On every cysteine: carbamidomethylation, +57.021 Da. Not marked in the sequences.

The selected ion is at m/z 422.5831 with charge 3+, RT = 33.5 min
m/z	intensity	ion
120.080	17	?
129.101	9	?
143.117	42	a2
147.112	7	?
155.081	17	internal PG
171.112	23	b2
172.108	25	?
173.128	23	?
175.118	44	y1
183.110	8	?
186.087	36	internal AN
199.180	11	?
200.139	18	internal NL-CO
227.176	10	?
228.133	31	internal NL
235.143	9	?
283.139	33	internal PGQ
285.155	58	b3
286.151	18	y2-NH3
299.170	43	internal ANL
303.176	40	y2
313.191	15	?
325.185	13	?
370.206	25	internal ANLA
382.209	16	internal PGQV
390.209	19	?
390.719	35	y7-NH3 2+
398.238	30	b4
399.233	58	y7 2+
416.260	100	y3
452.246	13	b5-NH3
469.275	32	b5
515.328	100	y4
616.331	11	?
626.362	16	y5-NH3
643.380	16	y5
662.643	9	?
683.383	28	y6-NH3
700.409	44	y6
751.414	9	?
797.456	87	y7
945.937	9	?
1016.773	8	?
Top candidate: VANLAPGQVLQR [99%]
Mods: none | Chemical formula: C55H96N18O16 | Theoretical neutral mass: 1264.7252 Da | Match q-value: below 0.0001 | Source protein: Cullin-associated NEDD8-dissociated protein 1 (cand-1, G5ED41) | Protein's organism: Caenorhabditis elegans | Observed mass: 1264.727 Da | Order not shown by the fragments: V1-A2

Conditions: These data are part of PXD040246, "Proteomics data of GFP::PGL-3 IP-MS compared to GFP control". Sample: Caenorhabditis elegans. Sample conditions: material: embryos; treatment: heat stress (26 °C); extract: GFP-Trap immunoprecipitation. The digesting enzyme was trypsin. Instrument: Orbitrap Exploris 480, HCD.